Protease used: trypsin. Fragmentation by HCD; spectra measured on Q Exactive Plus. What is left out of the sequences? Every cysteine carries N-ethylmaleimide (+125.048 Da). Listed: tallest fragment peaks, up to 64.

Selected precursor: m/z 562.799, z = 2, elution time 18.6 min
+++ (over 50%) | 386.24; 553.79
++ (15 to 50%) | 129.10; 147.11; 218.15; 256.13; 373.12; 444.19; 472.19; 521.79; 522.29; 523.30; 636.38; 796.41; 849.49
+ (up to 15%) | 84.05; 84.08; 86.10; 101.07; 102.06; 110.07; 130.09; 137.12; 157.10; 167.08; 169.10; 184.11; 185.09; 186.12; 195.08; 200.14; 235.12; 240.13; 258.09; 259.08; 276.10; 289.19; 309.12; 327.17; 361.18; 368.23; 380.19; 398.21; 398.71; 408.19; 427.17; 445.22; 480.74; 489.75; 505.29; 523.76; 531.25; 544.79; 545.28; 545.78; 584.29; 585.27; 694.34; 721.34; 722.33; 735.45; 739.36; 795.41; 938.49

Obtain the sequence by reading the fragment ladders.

The precursor ion at m/z 562.799 carries charge 2+, so its neutral mass is 1123.583 Da.

The y-ion series, read from the C-terminus, with a start of 19.018 (water plus a proton):
y1 147.11: +128.09 = K
y2 218.15: +71.04 = A
y3 289.19: +71.04 = A
y4 386.24: +97.05 = P
y5 523.30: +137.06 = H
y6 636.38: +113.08 = L/I
y7 735.45: +99.07 = V
y8 849.49: +114.04 = N
Delta (MH+ - last y): 275.10 = maybe M(+15.99) + Q; order not shown

b ladder as read from the N-terminus, with a proton (1.007) as the base:
b2 276.10: +275.09 = maybe M(+15.99) + Q; order not shown
b 739.36: +463.26 = a stretch of undetermined residues

So far the sequence reads [275.09]NVLHPAAK, with masses in place of the unread parts. I and L are not distinguished.

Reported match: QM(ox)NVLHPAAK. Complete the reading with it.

QM(ox) weighs 275.094, for the gap of 275.09.
Total: 1123.581 Da calculated, 1123.583 Da from the precursor.

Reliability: 0.99
Peaks accounted for: 84.05 (Imm-Q-NH3) | 84.08 (Imm-K-NH3) | 86.10 (Imm-L/I) | 101.07 (a1) | 110.07 (Imm-H) | 129.10 (y1-H2O) | 130.09 (y1-NH3) | 147.11 (y1) | 169.10 (PA internal) | 200.14 (y2-H2O) | 218.15 (y2) | 235.12 (HP internal) | 240.13 (PAA internal) | 258.09 (b2-H2O) | 259.08 (b2-NH3) | 276.10 (b2) | 289.19 (y3) | 361.18 (b6-H2O(2+)) | 368.23 (y7(2+)) | 373.12 (b3-NH3) | 386.24 (y4) | 445.22 (b8-H2O(2+)) | 472.19 (b4-NH3) | 480.74 (b9-H2O(2+)) | 489.75 (b9(2+)) | 523.30 (y5) | 553.79 (parent-H2O(2+)) | 584.29 (b5-H2O) | 585.27 (b5-NH3) | 636.38 (y6) | 721.34 (b6-H2O) | 722.33 (b6-NH3) | 735.45 (y7) | 739.36 (b6) | 849.49 (y8)